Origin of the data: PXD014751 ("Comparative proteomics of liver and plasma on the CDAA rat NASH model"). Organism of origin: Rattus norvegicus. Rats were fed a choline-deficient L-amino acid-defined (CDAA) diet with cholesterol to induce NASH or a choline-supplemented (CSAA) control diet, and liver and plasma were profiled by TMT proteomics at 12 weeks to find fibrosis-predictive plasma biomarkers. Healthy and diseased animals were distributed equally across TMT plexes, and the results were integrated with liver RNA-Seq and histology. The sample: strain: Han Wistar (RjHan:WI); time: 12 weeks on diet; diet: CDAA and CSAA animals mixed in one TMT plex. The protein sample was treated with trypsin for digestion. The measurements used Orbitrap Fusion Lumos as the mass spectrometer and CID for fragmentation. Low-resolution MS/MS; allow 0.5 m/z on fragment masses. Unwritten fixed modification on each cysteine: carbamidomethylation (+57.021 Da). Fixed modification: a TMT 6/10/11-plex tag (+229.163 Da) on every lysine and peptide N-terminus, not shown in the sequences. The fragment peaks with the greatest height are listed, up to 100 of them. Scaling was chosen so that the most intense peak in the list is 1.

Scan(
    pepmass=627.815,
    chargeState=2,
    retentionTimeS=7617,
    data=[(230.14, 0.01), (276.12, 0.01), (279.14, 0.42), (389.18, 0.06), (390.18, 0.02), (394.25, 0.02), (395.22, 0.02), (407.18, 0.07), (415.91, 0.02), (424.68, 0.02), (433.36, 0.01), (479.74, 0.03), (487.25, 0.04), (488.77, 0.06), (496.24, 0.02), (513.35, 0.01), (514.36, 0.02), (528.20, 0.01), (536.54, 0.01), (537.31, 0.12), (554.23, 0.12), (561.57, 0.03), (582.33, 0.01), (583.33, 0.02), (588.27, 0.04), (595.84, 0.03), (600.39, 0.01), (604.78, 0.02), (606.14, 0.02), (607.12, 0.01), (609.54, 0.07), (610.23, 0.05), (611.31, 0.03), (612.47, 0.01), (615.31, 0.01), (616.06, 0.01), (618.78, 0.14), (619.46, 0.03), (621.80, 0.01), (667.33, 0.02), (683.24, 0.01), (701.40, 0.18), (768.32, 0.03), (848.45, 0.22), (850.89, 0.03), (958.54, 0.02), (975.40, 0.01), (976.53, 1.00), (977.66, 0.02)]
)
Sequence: DAATIM(+15.99)QPY
Match probability: 0.99
Mods: oxidation on M6
Monoisotopic mass: 1253.6165 Da
Bonds covered: 5 of 8
Order not fixed by the main ion series: D1-A3, P8-Y9
Peak annotations: 279.14 y2 | 407.18 y3 | 554.23 y4 | 667.33 y5 | 768.32 y6 | 487.25 b3 | 588.27 b4 | 701.40 b5 | 848.45 b6 | 976.53 b7 | 389.18 y3-H2O | 958.54 b7-H2O | 537.31 y4-NH3 or b8²⁺ | 618.78 p-H2O²⁺ | 977.66 b7 iso1